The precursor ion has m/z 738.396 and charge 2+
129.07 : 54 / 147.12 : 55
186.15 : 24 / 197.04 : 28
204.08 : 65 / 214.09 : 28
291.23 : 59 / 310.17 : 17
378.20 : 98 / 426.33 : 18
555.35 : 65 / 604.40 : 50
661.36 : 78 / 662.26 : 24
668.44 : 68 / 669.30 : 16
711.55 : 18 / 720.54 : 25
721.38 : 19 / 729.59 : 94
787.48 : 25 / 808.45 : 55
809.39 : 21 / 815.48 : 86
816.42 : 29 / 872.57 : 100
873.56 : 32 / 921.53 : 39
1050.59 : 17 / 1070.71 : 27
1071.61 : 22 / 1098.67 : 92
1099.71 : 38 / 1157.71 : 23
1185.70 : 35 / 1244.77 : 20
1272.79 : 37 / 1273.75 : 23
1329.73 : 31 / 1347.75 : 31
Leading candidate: GRIVEIFGPESSGK (confident, 99%)
Mods: none
Formula: C65H106N18O21
Intensity explained: 93%
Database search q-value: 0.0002
Species: Ruminiclostridium cellulolyticum
Order not fixed by the main ion series: G1-R2, I3-V4, P9-E10
Peaks accounted for:
129.07 y1-H2O
147.12 y1
186.15 a2 or y2-H2O
197.04 b2-NH3
204.08 y2
214.09 b2
291.23 y3
310.17 b3-NH3
378.20 y4
426.33 b4
555.35 b5
604.40 y6
661.36 y7
662.26 y7 isotope
668.44 b6
669.30 b6 isotope
729.59 precursor-H2O²⁺
787.48 a7
808.45 y8
809.39 y8 isotope
815.48 b7
816.42 b7 isotope
872.57 b8
873.56 b8 isotope
921.53 y9
1050.59 y10
1070.71 a10
1098.67 b10
1099.71 b10 isotope
1157.71 a11
1185.70 b11
1244.77 y12-H2O or a12
1272.79 b12
1273.75 b12 isotope
1329.73 b13

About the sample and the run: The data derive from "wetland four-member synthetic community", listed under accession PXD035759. Recorded for this sample: organism: Ruminiclostridium cellulolyticum + Desulfovibrio vulgaris + Methanospirillum hungatei + Methanosaeta concilii; strain: H10 + Hildenborough + JF-1 + GP6; material: cells (quad-culture cell pellet); medium: modified VM medium with 10 g/L cellulose. Digestion was done with trypsin. Spectra were recorded on LTQ Orbitrap Elite using HCD fragmentation. The fragment scans are low resolution (about ±0.5 m/z).